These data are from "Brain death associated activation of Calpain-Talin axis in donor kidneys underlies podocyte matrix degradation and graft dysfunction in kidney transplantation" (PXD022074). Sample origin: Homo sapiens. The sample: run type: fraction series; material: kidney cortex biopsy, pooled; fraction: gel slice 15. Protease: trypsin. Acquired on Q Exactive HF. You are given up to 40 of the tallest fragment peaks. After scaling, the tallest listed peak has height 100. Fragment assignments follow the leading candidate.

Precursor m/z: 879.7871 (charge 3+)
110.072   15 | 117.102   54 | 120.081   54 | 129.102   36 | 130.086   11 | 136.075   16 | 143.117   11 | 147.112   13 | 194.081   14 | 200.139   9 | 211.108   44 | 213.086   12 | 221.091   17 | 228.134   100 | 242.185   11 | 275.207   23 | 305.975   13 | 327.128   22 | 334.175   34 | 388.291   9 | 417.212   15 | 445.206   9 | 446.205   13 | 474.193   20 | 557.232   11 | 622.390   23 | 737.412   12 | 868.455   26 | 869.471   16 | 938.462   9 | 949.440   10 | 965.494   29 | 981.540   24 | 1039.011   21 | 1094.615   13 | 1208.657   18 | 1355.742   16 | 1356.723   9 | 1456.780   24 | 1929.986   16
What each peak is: 228.134 [b2], 120.081 [imm. F], 211.108 [b2-NH3], 129.102 [y1-H2O], 334.175 [internal-YGI], 965.494 [y16²⁺], 868.455 [y7], 981.540 [y8], 1456.780 [y12], 275.207 [y2], 622.390 [y5], 327.128 [internal-PDN], 474.193 [internal-FPDN], 1208.657 [y10], 221.091 [internal-YG], 1355.742 [y11], 136.075 [imm. Y], 1929.986 [y16], 147.112 [y1], 1094.615 [y9], 213.086 [internal-PD], 737.412 [y6], 242.185 [internal-IK], 130.086 [y1-NH3], 388.291 [y3], 200.139 [a2]
Candidate peptides:
1) VQYGIFPDNFTFNLLMDSFIKK - very strong, 99%
Modifications: none | Precursor mass error: +1.7 ppm | Share of listed intensity explained: 74% | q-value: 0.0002 | Neutral mass: 2636.339 Da